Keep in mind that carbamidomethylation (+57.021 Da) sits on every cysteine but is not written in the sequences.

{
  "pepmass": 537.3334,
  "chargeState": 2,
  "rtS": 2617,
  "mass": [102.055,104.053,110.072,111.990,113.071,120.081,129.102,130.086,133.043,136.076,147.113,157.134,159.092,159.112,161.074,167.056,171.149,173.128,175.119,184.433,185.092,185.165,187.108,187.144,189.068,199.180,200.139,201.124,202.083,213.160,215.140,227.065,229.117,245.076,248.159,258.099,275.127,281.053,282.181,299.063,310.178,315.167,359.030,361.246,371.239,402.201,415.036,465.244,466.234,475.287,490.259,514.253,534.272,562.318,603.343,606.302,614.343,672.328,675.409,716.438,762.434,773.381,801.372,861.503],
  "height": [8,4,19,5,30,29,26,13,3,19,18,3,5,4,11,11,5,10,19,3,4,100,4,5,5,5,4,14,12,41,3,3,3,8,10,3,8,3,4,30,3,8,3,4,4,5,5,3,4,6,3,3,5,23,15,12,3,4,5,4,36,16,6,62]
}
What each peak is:
- y1 +K, 147.113
- y2 +T, 248.159
- y3 +L, 361.246
- y4 +N, 475.287
- y5 +S, 562.318
- y6 +I, 675.409
- y7 +S, 762.434
- y8 +V, 861.503
- b2 +IV, 213.160
- y1-H2O, 129.102
- y1-NH3, 130.086
- a2, 185.165
- VS-CO internal, 159.112
- SI-CO internal, 173.128
- VS internal, 187.108
- LT-CO internal, 187.144
- SI internal, 201.124
- SN internal, 202.083
- LT internal, 215.140
- ISN internal, 315.167
- SISN internal, 402.201
Candidates: {"IVVSISNLTK": "99%"}
Modifications: none; Mass error: +2.8 ppm; Intensity explained: 54%; Precursor neutral mass: 1072.652 Da; Order not fixed by the main ion series: I1-V2

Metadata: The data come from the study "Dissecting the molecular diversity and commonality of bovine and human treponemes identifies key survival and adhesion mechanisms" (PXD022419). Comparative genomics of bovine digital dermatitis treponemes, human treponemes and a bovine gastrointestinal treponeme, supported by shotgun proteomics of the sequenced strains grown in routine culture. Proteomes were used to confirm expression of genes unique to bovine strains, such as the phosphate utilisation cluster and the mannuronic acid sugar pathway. Recorded for this sample: organism: Treponema pedis; material: cell pellet. The digestion used trypsin. MS used: Q Exactive.